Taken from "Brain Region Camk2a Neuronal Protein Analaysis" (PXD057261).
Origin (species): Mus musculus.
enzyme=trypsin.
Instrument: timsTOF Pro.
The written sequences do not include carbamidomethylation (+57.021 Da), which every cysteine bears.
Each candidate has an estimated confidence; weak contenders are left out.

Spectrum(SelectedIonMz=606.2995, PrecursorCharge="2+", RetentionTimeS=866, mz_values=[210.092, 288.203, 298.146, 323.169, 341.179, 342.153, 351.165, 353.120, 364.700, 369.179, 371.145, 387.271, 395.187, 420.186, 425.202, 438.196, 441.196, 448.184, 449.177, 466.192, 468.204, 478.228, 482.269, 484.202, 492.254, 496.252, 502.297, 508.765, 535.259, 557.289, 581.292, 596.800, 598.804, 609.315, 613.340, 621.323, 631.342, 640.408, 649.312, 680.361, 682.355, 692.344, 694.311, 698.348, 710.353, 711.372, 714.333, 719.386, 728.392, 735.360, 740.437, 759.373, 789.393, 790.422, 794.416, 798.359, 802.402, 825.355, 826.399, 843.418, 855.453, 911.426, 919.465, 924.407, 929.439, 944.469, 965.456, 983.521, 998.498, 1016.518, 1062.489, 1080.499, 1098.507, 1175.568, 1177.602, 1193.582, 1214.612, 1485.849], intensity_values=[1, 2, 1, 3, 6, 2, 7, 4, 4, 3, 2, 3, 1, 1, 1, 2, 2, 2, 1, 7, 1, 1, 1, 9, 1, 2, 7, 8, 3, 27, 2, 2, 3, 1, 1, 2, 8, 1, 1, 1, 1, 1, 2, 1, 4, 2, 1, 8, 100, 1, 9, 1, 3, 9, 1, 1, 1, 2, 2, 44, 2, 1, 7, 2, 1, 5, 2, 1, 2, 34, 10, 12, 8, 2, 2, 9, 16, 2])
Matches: {"LN[Ammonia-loss]GTDPEDVIR": "70%"}
Precursor neutral mass: 1210.584 Da
Fragment assignments: 288.203 y2, 341.179 a4, 351.165 b4-H2O, 364.700 y6 2+, 369.179 b4, 387.271 y3, 441.196 int. PEDV, 466.192 b5-H2O, 484.202 b5, 502.297 y4, 631.342 y5, 711.372 y6-NH3, 728.392 y6, 826.399 y7-NH3, 843.418 y7, 944.469 y8, 1080.499 y10-H2O, 1098.507 y10